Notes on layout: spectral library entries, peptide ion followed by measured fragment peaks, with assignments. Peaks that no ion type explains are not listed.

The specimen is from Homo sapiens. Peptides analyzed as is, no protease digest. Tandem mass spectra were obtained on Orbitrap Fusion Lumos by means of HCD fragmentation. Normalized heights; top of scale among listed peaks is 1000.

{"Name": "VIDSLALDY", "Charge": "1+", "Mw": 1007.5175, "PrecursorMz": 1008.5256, "ms2": [[185.165, 343, "a2"], [213.160, 328, "b2"], [272.160, 299, "internal SLA"], [297.108, 154, "y2"], [298.139, 688, "internal IDS-H2O"], [300.156, 147, "internal ALD"], [316.150, 514, "internal IDS"], [328.187, 281, "b3"], [387.187, 1000, "internal DSLA"], [397.208, 589, "b4-H2O"], [410.190, 112, "y3"], [415.219, 613, "b4"], [500.308, 162, "a5"], [510.292, 167, "b5-H2O"], [528.304, 136, "b5"], [571.348, 108, "a6"], [599.340, 234, "b6"]]}
Assignment confidence: high

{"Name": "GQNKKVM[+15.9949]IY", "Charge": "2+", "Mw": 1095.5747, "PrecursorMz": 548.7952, "ms2": [[136.076, 86, "imm Y"], [169.061, 160, "b2-NH3"], [182.081, 197, "y1"], [186.087, 332, "b2"], [295.165, 166, "y2"], [401.716, 134, "b7^2"], [449.745, 66, "b8-NH3^2"], [456.255, 68, "y7^2"], [458.258, 207, "b8^2"], [516.796, 1000, "precursor-CH4SO^2"], [540.282, 113, "precursor-NH3^2"], [556.321, 56, "b5"], [655.389, 135, "b6"], [669.364, 109, "y5"], [738.427, 109, "b7-CH4SO"], [797.460, 86, "y6"], [802.425, 186, "b7"], [847.504, 94, "y7-CH4SO"], [911.503, 303, "y7"]]}
Assignment confidence: high